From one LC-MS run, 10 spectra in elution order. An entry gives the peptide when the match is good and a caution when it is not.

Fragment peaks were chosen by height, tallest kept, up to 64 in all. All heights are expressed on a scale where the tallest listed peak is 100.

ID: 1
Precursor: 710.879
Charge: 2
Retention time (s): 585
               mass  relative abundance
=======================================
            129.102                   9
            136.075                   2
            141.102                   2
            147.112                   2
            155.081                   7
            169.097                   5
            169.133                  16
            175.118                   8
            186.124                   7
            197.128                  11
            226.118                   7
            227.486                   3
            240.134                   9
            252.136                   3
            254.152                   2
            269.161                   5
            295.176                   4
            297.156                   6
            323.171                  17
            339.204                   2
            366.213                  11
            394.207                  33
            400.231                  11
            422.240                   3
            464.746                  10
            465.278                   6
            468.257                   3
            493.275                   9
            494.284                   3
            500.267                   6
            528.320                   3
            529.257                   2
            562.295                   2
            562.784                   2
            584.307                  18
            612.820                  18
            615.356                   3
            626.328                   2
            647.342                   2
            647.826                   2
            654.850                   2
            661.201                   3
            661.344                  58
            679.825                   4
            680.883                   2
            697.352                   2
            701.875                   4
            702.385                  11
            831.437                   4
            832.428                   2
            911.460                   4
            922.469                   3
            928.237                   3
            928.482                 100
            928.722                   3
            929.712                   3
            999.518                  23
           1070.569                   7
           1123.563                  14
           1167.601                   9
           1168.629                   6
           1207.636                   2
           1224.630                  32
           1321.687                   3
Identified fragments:
- y1, 175.12
- y3, 400.23
- y4, 528.32
- y5, 615.36
- y6, 702.39
- y7, 831.44
- y8, 928.48
- y8^2+, 464.75
- y9, 999.52
- y9^2+, 500.27
- y10, 1070.57
- y11, 1167.60
- y11^2+, 584.31
- y12, 1224.63
- y12^2+, 612.82
- y13, 1321.69
- y13^2+, 661.34
- b2, 197.13
- b3, 254.15
- b5, 422.24
- b6, 493.28
- y8-NH3, 911.46
- a2, 169.13
- a6, 465.28
- p-H2O^2+, 701.88
- internal PA-CO, 141.10
- internal PG, 155.08
- internal PA, 169.10
- internal PQ, 226.12
- internal PAA, 240.13
- internal PGP, 252.14
- internal GPAA, 297.16
- internal PGPA, 323.17
- internal PGPAA, 394.21
- internal PESSK, 529.26
Proposed peptides:
1. VPGPAAPESSKPQR: confident
Modified residues: none

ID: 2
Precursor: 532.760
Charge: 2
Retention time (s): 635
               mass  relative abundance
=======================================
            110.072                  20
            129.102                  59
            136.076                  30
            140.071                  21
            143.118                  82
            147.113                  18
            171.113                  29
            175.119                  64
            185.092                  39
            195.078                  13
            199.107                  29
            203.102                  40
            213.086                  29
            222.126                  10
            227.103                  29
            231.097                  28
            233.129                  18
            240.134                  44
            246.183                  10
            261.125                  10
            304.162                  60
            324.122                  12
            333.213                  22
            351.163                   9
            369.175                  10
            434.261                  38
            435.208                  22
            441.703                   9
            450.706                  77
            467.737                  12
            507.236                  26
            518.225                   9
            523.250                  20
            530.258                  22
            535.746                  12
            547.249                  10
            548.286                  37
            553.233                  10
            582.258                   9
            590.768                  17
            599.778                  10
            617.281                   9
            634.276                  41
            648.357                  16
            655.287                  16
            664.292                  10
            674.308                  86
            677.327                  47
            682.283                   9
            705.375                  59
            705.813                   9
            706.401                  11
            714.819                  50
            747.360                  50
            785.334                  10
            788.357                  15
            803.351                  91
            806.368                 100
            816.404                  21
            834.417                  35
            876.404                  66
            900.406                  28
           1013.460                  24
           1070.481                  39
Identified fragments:
- y1, 147.11
- y2, 246.18
- y3, 333.21
- y4, 434.26
- y6, 648.36
- y7, 705.38
- y8, 834.42
- b2, 231.10
- y1-H2O, 129.10
- y8-H2O, 816.40
- b2-H2O, 213.09
- a2, 203.10
Proposed peptides:
1. ETEGDVTSVK: confident
Modified residues: none
Probable co-eluting peptide: YPEGSPEER/2 at m/z 532.23, with y1 175.12, b2 261.13, y2 304.16, y4 530.26, y6 674.31, y7 803.35, y8 900.41

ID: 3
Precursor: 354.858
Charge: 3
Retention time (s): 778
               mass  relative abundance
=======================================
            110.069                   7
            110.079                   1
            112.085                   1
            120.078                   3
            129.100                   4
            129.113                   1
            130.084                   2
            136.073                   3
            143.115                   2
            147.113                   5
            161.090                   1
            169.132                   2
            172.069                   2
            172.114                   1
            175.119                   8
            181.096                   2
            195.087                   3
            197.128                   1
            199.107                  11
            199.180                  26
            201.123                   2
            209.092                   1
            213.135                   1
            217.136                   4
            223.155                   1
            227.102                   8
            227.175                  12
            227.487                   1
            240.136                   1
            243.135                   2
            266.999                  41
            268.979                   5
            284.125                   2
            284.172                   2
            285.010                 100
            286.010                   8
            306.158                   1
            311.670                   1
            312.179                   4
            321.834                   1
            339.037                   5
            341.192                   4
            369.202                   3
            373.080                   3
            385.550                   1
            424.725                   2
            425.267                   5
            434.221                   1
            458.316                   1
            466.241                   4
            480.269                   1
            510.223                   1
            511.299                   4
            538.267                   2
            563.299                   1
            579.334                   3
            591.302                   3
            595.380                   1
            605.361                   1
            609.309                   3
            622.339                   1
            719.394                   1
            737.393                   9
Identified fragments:
- y1, 147.11
- y2, 284.17
- y3, 341.19
- y5, 511.30
- y7, 737.39
- y7^2+, 369.20
- y9^3+, 321.83
- b2, 197.13
- y1-NH3, 130.08
- y6-H2O, 622.34
- y6-H2O^2+, 311.67
- y7-H2O, 719.39
- a2, 169.13
- imm. H, 110.07
Proposed peptides:
1. VPEPEGLGHK: probable
Modified residues: none | From protein: Plectin (PLEC, A0A3Q1NIP5) | Organism: Bos taurus

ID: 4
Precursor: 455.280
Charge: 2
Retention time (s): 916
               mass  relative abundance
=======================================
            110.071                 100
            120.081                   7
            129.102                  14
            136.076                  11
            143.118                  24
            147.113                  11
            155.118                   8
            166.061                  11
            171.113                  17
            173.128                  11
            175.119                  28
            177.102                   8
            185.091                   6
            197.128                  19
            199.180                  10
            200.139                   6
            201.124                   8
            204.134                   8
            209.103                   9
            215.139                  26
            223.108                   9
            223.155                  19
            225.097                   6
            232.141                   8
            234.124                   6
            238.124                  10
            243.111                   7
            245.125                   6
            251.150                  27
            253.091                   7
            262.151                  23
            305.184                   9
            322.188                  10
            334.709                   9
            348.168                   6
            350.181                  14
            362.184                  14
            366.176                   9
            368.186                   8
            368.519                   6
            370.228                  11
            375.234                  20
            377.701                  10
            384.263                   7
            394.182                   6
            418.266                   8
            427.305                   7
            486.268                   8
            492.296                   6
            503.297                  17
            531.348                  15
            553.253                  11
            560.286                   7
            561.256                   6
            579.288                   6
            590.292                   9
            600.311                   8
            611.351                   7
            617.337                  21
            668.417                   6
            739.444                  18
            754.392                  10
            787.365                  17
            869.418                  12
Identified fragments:
- y1, 147.11
- y2, 204.13
- y3, 305.18
- y4, 418.27
- y5, 531.35
- y6, 668.42
- y6^2+, 334.71
- y7, 739.44
- y7^2+, 370.23
- b2, 171.11
- b5, 492.30
- y1-H2O, 129.10
- y4-NH3^2+, 201.12
- a2, 143.12
- internal AHL, 322.19
- imm. H, 110.07
Proposed peptides:
1. AVAHLLTGK: confident
Modified residues: none | From protein: Treacle ribosome biosis factor 1 (TCOF1, E1BHU1) | Organism: Bos taurus

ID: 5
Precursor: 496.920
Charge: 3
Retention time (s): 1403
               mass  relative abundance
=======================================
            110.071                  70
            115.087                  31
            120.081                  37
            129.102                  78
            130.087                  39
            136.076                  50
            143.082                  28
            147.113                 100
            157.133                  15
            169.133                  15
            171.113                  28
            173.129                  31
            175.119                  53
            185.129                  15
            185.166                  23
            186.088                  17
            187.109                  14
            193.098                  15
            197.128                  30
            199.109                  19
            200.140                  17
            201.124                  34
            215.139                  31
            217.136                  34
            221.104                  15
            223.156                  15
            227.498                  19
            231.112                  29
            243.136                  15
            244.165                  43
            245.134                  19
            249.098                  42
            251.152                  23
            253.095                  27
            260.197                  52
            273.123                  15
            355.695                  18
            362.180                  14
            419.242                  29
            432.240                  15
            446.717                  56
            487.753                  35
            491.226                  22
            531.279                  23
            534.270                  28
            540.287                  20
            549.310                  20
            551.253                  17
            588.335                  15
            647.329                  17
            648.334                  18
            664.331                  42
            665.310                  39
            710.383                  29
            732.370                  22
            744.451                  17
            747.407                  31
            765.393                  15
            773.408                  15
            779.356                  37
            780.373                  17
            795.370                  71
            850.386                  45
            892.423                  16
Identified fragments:
- y1, 147.11
- y6, 710.38
- y6^2+, 355.70
- b2, 253.10
- b5, 551.25
- b6, 664.33
- b7, 779.36
- y1-H2O, 129.10
- y1-NH3, 130.09
- imm. H, 110.07
Proposed peptides:
1. DHLQGLDPSELHK: likely
Probable co-eluting peptide: AAANMDLMR/2 at m/z 496.74, with b2 143.08, y1 175.12, y3 419.24, y4 534.27, y5 665.31, y7 850.39

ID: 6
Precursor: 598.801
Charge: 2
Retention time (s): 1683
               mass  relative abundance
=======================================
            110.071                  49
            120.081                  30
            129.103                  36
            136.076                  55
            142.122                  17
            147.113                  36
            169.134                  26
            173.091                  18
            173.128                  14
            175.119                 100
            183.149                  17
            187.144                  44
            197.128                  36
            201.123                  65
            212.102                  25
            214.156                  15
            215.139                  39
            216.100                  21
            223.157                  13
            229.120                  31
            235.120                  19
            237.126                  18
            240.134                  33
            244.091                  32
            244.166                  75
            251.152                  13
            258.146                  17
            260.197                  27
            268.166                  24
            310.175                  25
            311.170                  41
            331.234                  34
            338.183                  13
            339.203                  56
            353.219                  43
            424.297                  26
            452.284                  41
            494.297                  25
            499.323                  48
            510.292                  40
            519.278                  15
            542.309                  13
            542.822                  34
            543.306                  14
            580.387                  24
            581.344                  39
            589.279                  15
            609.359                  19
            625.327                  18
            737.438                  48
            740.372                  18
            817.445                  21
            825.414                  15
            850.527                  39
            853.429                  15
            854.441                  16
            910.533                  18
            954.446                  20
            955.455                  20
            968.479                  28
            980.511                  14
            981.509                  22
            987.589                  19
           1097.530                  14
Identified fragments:
- y1, 147.11
- y2, 310.18
- y4, 510.29
- y5, 609.36
- y7, 854.44
- y8, 968.48
- y9, 1097.53
- b2, 229.12
- y1-H2O, 129.10
- a2, 201.12
- imm. Y, 136.08
Proposed peptides:
1. VENNMVSLYK: confident
Modified residues: none | From protein: Flavin-containing monooxygenase (FMO2, G5E540) | Organism: Bos taurus

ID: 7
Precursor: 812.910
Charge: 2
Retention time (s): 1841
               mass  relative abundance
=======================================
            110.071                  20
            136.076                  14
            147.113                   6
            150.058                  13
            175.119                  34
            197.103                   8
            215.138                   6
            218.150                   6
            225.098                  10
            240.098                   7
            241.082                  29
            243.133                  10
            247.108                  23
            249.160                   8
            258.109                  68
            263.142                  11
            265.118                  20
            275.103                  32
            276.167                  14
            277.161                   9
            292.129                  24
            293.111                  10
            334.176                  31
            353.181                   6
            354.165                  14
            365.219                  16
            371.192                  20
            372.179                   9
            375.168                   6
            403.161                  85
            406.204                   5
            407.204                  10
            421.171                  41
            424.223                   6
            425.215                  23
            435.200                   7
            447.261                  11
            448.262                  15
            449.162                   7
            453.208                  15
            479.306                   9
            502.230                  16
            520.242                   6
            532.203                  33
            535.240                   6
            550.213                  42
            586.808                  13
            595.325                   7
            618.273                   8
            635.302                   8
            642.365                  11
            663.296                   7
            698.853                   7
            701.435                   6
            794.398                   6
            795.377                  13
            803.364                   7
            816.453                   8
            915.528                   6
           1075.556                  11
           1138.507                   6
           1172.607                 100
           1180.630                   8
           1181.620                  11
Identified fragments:
- y1, 175.12
- y7, 701.44
- y8, 816.45
- y9, 915.53
- y10, 1075.56
- y11, 1172.61
- y11^2+, 586.81
- y13^2+, 698.85
- b4, 453.21
- b4-H2O, 435.20
- a4, 425.22
- imm. H, 110.07
Proposed peptides:
1. LDSHPC(cam)VDVTAAALR: confident
Modified residues: carbamidomethylation on C6

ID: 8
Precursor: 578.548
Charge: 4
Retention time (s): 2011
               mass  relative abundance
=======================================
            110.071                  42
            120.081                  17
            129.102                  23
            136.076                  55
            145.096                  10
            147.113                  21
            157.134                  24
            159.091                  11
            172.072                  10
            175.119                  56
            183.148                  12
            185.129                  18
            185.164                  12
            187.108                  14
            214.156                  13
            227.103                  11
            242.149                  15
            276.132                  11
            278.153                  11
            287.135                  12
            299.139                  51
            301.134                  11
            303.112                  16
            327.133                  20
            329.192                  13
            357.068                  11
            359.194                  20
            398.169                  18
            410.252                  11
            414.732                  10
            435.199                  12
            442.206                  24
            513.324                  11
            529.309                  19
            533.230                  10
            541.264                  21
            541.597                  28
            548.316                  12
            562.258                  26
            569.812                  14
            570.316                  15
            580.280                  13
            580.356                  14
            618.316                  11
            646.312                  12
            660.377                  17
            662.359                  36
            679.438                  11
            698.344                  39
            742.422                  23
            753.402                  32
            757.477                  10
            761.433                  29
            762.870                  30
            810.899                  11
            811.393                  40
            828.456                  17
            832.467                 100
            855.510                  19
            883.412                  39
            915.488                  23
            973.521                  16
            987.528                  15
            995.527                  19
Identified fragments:
- y1, 147.11
- y2, 278.15
- b4, 410.25
- b6, 580.36
- y1-H2O, 129.10
- imm. H, 110.07
- imm. F, 120.08
- imm. Y, 136.08
Proposed peptides:
1. RPVGIGVYGHPSHLESAFEMK: probable
Modified residues: none | From protein: Chromosome 6 open reading frame 120 (C6orf120, A0AAA9SZD2) | Organism: Bos taurus

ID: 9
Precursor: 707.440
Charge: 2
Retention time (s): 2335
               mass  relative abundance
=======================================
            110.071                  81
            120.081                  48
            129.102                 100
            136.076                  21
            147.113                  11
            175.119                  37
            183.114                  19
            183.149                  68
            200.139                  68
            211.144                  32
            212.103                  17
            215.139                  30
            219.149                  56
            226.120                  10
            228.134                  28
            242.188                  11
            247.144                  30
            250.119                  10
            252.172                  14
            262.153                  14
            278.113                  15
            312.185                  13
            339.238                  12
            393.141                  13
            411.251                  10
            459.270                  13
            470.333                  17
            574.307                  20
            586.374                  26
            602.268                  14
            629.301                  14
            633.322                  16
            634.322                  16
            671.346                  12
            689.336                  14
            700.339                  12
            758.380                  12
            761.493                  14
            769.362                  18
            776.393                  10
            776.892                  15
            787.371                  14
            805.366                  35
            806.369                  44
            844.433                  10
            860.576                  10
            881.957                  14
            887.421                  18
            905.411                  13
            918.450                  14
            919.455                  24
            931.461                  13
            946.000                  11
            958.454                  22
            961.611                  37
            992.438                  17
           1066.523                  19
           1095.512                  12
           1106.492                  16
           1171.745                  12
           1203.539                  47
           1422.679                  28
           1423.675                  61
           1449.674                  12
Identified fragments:
- y1, 147.11
- y4, 470.33
- y6, 761.49
- y8, 961.61
- y10, 1171.75
- y10^2+, 586.37
- y1-H2O, 129.10
- y2-H2O, 242.19
- a2, 215.14
- imm. Y, 136.08
Proposed peptides:
1. EIPITVYKPIIK: probable
Modified residues: none | From protein: Periostin variant 3 (J9QDG1) | Organism: Bos taurus
Probable co-eluting peptide: HTFSGVASVESSSGEAFHVGK/3 at m/z 707.34, with b6 629.30, b7 700.34, b8 787.37, y8 844.43, y9 931.46

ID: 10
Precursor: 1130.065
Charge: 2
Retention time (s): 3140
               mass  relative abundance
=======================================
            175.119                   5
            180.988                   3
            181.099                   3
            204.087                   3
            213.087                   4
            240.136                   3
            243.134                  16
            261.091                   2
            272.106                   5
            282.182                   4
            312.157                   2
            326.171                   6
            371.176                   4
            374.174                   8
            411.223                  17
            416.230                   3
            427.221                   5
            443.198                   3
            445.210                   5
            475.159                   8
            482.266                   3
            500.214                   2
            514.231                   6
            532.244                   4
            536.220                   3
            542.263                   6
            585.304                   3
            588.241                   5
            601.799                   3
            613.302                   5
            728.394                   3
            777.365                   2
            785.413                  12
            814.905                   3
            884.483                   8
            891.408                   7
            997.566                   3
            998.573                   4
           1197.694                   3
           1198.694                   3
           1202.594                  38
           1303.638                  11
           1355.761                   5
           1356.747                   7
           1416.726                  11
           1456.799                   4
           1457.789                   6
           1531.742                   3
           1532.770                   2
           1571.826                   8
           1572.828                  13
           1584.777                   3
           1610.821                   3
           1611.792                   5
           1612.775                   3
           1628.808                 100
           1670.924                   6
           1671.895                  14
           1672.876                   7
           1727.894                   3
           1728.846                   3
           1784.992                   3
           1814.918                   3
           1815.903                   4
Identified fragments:
- y1, 175.12
- y5, 536.22
- y7, 777.37
- y8, 891.41
- y11, 1202.59
- y11^2+, 601.80
- y12, 1303.64
- y13, 1416.73
- y14, 1531.74
- y15, 1628.81
- y15^2+, 814.91
- y16, 1727.89
- y17, 1814.92
- b2, 243.13
- b3, 374.17
- b4, 445.21
- b5, 532.24
- b15, 1610.82
- y15-NH3, 1611.79
- b5-H2O, 514.23
- b6-H2O, 613.30
- internal PD, 213.09
- internal EM, 261.09
- internal VPD, 312.16
- internal PDL, 326.17
- internal PDLT, 427.22
Proposed peptides:
1. LEMASVPDLTPTINQLC(cam)GGSR: confident
Modified residues: carbamidomethylation on C17 | From protein: Laminin subunit beta 3 (LAMB3, F1MMK1) | Organism: Bos taurus

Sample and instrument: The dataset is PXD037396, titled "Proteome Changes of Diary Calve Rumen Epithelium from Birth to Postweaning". Origin (species): Bos taurus. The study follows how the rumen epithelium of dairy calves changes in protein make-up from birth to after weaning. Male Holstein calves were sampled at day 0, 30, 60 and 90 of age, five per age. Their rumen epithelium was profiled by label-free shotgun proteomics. Experimental condition: strain: Holstein; material: rumen epithelium. Enzyme: trypsin. Note that the data were acquired on Q Exactive HF with HCD fragmentation.